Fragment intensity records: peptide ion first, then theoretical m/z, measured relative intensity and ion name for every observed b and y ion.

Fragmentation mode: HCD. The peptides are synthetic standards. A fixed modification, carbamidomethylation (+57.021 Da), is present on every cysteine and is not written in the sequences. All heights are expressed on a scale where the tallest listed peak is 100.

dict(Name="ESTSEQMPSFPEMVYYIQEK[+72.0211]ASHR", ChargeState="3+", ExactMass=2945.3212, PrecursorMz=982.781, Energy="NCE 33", mz_array=[175.119,217.082,312.178,318.130,399.210,470.247,670.363,793.303,799.406,911.943,927.464,985.477,1040.548,1077.520,1143.040,1203.612,1366.675,1465.743,1596.784,1822.879], intensity_array=[60,26,10,7,11,22,20,9,26,51,52,24,33,56,8,64,100,32,19,46], label=["y1","b2","y2","b3","y3","y4","y5","b7","y6","y14++","y7","y15++","y8","y17++","y18++","y9","y10","y11","y12","y14"])

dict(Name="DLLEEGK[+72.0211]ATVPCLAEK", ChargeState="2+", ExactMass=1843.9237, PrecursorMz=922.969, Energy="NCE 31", mz_array=[147.113,229.118,276.155,342.202,347.193,460.277,471.245,600.288,613.319,620.307,657.309,857.425,917.476,928.462,988.513,1029.510,1128.578,1245.651,1385.662,1616.820], intensity_array=[26,100,29,33,20,14,16,18,4,2,13,11,1,12,1,1,3,8,8,1], label=["y1","b2","y2","b3","y3","y4","b4","b5","b11++","y5","b6","b7","y8","b8","y9","b9","b10","y11","b12","y14"])

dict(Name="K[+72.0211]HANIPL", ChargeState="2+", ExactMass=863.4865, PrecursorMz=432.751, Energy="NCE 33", mz_array=[132.102,229.155,262.135,338.182,409.219,523.262,636.346], intensity_array=[2,100,20,46,21,48,47], label=["y1","y2","b4++","b2","b3","b4","b5"])

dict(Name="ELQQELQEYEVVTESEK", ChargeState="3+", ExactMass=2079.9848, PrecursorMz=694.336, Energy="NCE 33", mz_array=[147.113,243.134,276.155,363.187,371.193,492.230,499.251,593.278,628.294,692.346,741.378,791.415,869.436,920.457,998.479,1083.520,1212.563], intensity_array=[81,12,5,30,21,24,14,100,33,81,12,61,47,39,70,22,18], label=["y1","b2","y2","y3","b3","y4","b4","y5","b5","y6","b6","y7","b7","y8","b8","y9","y10"])

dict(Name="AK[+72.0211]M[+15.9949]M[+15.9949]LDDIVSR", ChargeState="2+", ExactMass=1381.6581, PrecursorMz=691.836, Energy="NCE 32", mz_array=[175.119,262.151,295.169,361.219,419.196,474.303,556.260,561.264,566.231,589.330,656.318,679.315,704.357,817.441,909.369,964.477,1111.512], intensity_array=[100,83,1,45,24,49,47,2,28,39,27,2,92,39,1,47,80], label=["y1","y2","y5++","y3","b3","y4","y9++","b9++","b4","y5","y10++","b5","y6","y7","b7","y8","y9"])

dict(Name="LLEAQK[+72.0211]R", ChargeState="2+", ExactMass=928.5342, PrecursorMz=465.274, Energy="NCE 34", mz_array=[175.119,227.175,356.218,375.235,503.294,574.331,703.373,816.457], intensity_array=[25,14,3,7,13,37,100,27], label=["y1","b2","b3","y2","y3","y4","y5","y6"])

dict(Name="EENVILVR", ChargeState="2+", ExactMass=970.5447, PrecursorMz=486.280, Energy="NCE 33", mz_array=[175.119,259.092,274.187,373.135,387.271,472.204,500.355,599.424,713.467,842.509], intensity_array=[35,10,20,9,69,2,100,24,49,4], label=["y1","b2","y2","b3","y3","b4","y4","y5","y6","y7"])

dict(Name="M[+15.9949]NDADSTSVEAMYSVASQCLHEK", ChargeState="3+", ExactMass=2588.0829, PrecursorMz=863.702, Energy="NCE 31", mz_array=[147.113,207.111,262.086,276.155,377.113,407.697,413.214,448.150,486.732,526.298,563.177,650.209,726.834,751.256,762.353,814.388,838.288,901.420,937.357,970.448,972.457,1013.964,1137.436,1158.557,1268.477,1452.661,1523.698], intensity_array=[94,28,56,56,50,9,100,71,42,40,20,19,51,25,28,12,18,47,22,43,9,14,39,51,22,10,16], label=["y1","y3++","b2","y2","b3","y6++","y3","b4","y8++","y4","b5","b6","y12++","b7","y13++","y6","b8","y7","b9","y17++","y8","y18++","b11","y10","b12","y12","y13"])